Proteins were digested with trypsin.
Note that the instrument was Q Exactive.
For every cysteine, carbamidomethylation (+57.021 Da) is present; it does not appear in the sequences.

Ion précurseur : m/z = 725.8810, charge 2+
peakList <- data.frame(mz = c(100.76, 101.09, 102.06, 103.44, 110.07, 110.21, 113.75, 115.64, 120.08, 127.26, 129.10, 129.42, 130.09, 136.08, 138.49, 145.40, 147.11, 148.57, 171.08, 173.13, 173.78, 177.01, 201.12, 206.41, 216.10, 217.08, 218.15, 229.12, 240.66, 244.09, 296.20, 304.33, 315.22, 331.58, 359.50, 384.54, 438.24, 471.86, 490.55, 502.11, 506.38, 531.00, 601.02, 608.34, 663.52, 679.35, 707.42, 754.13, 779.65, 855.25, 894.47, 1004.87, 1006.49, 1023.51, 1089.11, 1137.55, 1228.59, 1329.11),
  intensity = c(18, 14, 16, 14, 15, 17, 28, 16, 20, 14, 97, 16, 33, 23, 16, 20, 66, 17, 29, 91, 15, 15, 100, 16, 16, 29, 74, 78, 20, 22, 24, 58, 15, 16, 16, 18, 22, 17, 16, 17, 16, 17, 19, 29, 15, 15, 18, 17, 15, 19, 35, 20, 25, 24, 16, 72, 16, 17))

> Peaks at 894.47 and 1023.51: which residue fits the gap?
Spacing 129.04 -> glutamate (E), residue mass 129.04.

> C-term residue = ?
The residue is lysine (K).

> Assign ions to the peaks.
y1 +K 147.11
y2 +A 218.15
y4 +GY 438.24
y6 +GI 608.34
y9 +TNA 894.47
y10 +E 1023.51
y11 +N 1137.55
b2 +LS 201.12
y1-H2O 129.10
y1-NH3 130.09
y10-NH3 1006.49
b3-H2O 296.20
a2 173.13
imm. E 102.06
imm. Y 136.08

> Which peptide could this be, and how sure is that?
LSINETNAGIGYAK 0.99

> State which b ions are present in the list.
b2.

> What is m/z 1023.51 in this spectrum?
Ion: y10. m/z: 1023.51. Corresponds to the last 10 residues (ETNAGIGYAK), charge 1+.

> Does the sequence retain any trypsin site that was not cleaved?
None.